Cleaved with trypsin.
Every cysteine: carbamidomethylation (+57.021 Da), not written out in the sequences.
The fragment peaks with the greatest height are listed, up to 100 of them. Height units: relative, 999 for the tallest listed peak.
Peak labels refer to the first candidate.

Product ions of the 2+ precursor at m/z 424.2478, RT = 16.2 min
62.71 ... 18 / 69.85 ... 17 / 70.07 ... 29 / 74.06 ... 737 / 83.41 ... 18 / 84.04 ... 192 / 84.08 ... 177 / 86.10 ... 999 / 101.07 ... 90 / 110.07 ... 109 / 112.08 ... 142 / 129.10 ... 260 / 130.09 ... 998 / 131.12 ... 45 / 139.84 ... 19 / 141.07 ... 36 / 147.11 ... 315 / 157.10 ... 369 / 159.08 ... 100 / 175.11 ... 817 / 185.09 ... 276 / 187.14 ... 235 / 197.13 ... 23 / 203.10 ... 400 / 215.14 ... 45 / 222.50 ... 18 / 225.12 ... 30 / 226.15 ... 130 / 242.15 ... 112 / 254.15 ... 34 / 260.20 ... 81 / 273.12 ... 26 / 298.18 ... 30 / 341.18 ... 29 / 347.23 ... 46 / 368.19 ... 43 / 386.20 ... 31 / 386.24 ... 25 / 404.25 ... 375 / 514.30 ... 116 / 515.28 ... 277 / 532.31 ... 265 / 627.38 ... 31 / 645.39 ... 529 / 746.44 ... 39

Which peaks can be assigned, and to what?
y1 +K 147.11 | y2 +L 260.20 | y3 +S 347.23 | y4 +G 404.25 | y5 +Q 532.31 | y6 +L 645.39 | y7 +T 746.44 | b2 +TT 203.10 | y1-H2O 129.10 | y1-NH3 130.09 | y4-H2O 386.24 | y5-H2O 514.30 | y5-NH3 515.28 | y6-H2O 627.38 | b2-H2O 185.09 | b3-H2O 298.18 | a1 74.06 | a2 175.11 | int TL-CO 187.14 | int TL-H2O 197.13 | int TL 215.14 | int LQ 242.15 | int QGS 273.12 | int LQGS 386.20 | imm. Q-NH3 84.04 | imm. K-NH3 84.08 | imm. L/I 86.10 | imm. Q 101.07

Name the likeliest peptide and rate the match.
{"TTLQGSLK": "99%"}

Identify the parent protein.
Cytotoxicity-associated immunodominant antigen (cagA, Q9ZLT1, Helicobacter pylori), residues 491 to 498.

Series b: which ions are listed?
b2.

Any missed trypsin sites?
No.